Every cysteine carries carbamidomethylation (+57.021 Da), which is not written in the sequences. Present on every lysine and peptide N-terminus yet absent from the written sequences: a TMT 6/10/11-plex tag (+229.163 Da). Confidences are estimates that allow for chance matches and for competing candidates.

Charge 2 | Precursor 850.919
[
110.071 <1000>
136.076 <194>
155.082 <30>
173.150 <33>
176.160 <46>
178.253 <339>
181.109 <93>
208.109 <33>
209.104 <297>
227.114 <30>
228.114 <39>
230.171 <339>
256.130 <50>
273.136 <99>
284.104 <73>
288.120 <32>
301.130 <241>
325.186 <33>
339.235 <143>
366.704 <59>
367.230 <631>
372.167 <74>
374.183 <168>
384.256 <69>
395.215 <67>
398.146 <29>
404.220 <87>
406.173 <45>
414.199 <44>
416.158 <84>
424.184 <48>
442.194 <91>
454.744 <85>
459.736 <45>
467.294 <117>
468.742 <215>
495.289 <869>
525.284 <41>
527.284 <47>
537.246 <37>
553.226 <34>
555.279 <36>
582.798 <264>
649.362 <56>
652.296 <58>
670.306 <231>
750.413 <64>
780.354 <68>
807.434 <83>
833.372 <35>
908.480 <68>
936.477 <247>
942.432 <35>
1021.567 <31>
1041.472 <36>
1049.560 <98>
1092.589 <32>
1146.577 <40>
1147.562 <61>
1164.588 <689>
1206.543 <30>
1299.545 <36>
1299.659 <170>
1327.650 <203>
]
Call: HQPGTGEIDYHAF
Confidence in the match: 99%
Other candidates: none in contention
PTMs: only the fixed ones
Elemental formula: C74[13C]4H110N19[15N]O23
Theoretical neutral mass: 1699.8157 Da
Matched intensity: 82%
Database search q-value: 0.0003
Source protein: Hydroxypyruvate isomerase (Dhaf_1174, B8G117)
Location: 216-228
Protein's organism: Desulfitobacterium hafniense
Identified fragments: y3 +HAF at 374.18, y4 +Y at 537.25, y11 at 1206.54, b1 +H at 367.23, b2 +Q at 495.29, b4 +PG at 649.36, b5 +T at 750.41, b6 +G at 807.43, b6^2 at 404.22, b7 +E at 936.48, b7^2 at 468.74, b8 +I at 1049.56, b8^2 at 525.28, b9 +D at 1164.59, b9^2 at 582.80, b10 +Y at 1327.65, b6-18^2 at 395.22, b7-18^2 at 459.74, b9-18 at 1146.58, b9-17 at 1147.56, a1 at 339.24, a2 at 467.29, a7 at 908.48, a8 at 1021.57, a10 at 1299.66, int(PG) at 155.08, int(HA-28) at 181.11, int(HA) at 209.10, int(PGT) at 256.13, int(YH-28) at 273.14, int(TGE) at 288.12, int(YH) at 301.13, int(YHA) at 372.17, int(DYH) at 416.16, int(PGTGE) at 442.19, int(PGTGEI) at 555.28, imm H at 110.07, imm Y at 136.08, whole tag at 230.17

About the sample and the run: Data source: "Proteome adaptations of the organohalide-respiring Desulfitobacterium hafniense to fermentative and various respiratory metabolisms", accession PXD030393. Biological source: Desulfitobacterium hafniense DCB-2. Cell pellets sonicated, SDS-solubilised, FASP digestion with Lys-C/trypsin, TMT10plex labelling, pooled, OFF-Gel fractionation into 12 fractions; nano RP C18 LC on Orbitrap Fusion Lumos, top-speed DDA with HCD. Sample details: strain: DCB-2; material: cells; extract: OFF-Gel peptide fraction; fraction: 04. Digestion: trypsin. Spectra were acquired by HCD fragmentation; the instrument was Orbitrap Fusion Lumos.